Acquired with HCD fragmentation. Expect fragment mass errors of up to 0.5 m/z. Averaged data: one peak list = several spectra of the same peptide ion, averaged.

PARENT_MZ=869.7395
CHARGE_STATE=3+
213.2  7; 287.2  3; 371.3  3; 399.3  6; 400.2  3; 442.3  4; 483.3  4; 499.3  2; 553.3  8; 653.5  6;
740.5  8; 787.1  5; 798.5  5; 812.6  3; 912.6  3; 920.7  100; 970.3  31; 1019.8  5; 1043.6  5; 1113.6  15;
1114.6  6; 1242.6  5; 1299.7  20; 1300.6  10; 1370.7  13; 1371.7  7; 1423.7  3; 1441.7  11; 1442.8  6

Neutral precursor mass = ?
2606.197 Da. Working: subtract the proton mass 1.00728 from the m/z, then multiply by 3.

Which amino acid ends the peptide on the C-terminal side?
The residue is arginine (R).

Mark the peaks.
y19^2: 920.7
y20^2: 970.3
y13: 1299.7
y11: 1113.6
y14: 1370.7
y15: 1441.7
y13 M+1: 1300.6
y7: 740.5
b6-NH3: 553.3
y14 M+1: 1371.7
y15 M+1: 1442.8
y6: 653.5
y4-H2O: 399.3
y11 M+1: 1114.6
y16^2: 787.1
y12: 1242.6
y21^2: 1019.8
y15-H2O: 1423.7
b3: 287.2
y25^3: 812.6
b5: 499.3

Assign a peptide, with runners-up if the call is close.
1. GDNPDAVVPGLMAAGEAAC[Carbamidomethyl]ASVHGANR | 0.99

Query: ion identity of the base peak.
What appears at m/z 920.7 is y19^2, namely the last 19 residues (PGLMAAGEAACASVHGANR), charge 2+.